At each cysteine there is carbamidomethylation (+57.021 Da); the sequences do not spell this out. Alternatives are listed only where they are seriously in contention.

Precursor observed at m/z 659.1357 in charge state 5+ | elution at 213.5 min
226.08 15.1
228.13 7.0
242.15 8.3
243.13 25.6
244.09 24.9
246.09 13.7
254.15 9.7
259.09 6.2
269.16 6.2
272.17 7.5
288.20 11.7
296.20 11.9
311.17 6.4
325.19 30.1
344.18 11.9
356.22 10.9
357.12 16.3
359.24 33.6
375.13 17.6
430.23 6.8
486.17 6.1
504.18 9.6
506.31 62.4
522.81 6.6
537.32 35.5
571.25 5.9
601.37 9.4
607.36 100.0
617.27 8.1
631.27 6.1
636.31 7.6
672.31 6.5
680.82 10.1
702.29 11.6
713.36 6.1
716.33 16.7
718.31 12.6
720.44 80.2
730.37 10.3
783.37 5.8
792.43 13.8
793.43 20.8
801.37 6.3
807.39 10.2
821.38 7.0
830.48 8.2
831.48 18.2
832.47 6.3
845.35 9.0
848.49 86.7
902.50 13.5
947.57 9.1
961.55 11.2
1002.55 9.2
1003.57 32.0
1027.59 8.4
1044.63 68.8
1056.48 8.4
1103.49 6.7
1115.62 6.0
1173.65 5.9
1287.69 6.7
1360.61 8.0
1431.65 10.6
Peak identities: internal NE-H2O 226.08; internal VQ 228.13; internal QL 242.15; internal IE 243.13; internal NE 244.09; internal MN 246.09; internal EE 259.09; y2+ 288.20; b3-H2O+ 311.17; internal PVQ 325.19; internal TIE 344.18; internal EMN-H2O 357.12; y3+ 359.24; internal EMN 375.13; b4+ 430.23; internal EMNE 504.18; y4+ 506.31; y9++ 522.81; y5+ 607.36; b12-NH3++ 672.31; b12++ 680.82; b7-NH3+ 713.36; b13++ 716.33; y6+ 720.44; b7+ 730.37; b15-H2O++ 807.39; y7-H2O+ 830.48; y7-NH3+ 831.48; y7+ 848.49; y8+ 947.57; y9-NH3+ 1027.59; y9+ 1044.63; y10+ 1173.65; y11+ 1287.69; b12+ 1360.61; b13+ 1431.65
Candidate peptides:
1. LSQTSNVDKEEEAVTIEMNEPVQLTFALR: 99%
Molecular formula: C141H231N37O51S
Calculated monoisotopic mass: 3290.6340 Da
Precursor error: +2.5 ppm
Share of listed intensity explained: 72%
Bond coverage: 14 of 28
Source protein: Proliferating cell nuclear antigen (PCNA, P12004)
Protein positions: 182-210
Observed mass: 3290.642 Da
Stretches of unproven order: L1-T4, S5-V7, D8-E12, V14-M18, L28-R29

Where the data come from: Origin (species): Homo sapiens. Proteolysis was carried out with trypsin. Tandem mass spectra were obtained by HCD.